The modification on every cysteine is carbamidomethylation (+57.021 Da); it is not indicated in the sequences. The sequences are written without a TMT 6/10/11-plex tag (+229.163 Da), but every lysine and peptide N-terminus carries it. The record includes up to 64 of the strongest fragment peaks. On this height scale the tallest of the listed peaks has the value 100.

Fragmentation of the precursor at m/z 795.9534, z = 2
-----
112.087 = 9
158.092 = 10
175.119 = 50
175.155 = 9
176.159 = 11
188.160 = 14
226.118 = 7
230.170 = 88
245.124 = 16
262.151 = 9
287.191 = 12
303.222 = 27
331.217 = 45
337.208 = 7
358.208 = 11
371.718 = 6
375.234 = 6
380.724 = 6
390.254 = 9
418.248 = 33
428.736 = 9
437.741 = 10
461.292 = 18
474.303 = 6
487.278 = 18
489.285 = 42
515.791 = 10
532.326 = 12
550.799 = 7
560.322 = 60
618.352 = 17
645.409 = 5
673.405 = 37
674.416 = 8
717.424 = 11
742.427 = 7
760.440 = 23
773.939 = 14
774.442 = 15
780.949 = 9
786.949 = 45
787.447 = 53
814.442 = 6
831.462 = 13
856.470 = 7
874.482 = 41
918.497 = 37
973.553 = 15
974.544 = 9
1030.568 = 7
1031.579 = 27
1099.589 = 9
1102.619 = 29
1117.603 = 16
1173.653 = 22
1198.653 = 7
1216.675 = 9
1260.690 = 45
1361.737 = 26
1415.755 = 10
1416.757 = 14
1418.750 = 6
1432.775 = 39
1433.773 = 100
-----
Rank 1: TSAALSNVGSVISR
Match probability: 0.99
Modifications: only the fixed ones
Chemical formula: C64[13C]4H120N19[15N]O23
Intensity explained: 71%
Backbone bonds with an ion: 13 of 13
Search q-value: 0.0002
Annotation:
-----
112.087 = 9 immonium R-NH3
158.092 = 10 y1-NH3+
175.119 = 50 y1+
175.155 = 9 none
176.159 = 11 none
188.160 = 14 none
226.118 = 7 none
230.170 = 88 cleaved tag
245.124 = 16 y2-NH3+
262.151 = 9 y2+
287.191 = 12 none
303.222 = 27 a1+
331.217 = 45 b1+
337.208 = 7 none
358.208 = 11 y3-NH3+
371.718 = 6 none
375.234 = 6 y3+
380.724 = 6 none
390.254 = 9 a2+
418.248 = 33 b2+
428.736 = 9 none
437.741 = 10 none
461.292 = 18 a3+
474.303 = 6 y4+
487.278 = 18 none
489.285 = 42 b3+
515.791 = 10 none
532.326 = 12 a4+
550.799 = 7 none
560.322 = 60 b4+
618.352 = 17 y6+
645.409 = 5 a5+
673.405 = 37 b5+
674.416 = 8 none
717.424 = 11 y7+
742.427 = 7 b6-H2O+
760.440 = 23 b6+
773.939 = 14 none
774.442 = 15 none
780.949 = 9 none
786.949 = 45 prec-H2O++
787.447 = 53 prec-NH3++
814.442 = 6 y8-NH3+
831.462 = 13 y8+
856.470 = 7 b7-H2O+
874.482 = 41 b7+
918.497 = 37 y9+
973.553 = 15 b8+
974.544 = 9 none
1030.568 = 7 b9+
1031.579 = 27 y10+
1099.589 = 9 b10-H2O+
1102.619 = 29 y11+
1117.603 = 16 b10+
1173.653 = 22 y12+
1198.653 = 7 b11-H2O+
1216.675 = 9 b11+
1260.690 = 45 y13+
1361.737 = 26 none
1415.755 = 10 none
1416.757 = 14 none
1418.750 = 6 none
1432.775 = 39 none
1433.773 = 100 none
-----

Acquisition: Species: Gallus gallus. Conditions of this sample: strain: specific-pathogen-free chicken; material: bursa of Fabricius; fraction: 5. Digested with trypsin. Which instrument and fragmentation? Q Exactive Plus and HCD.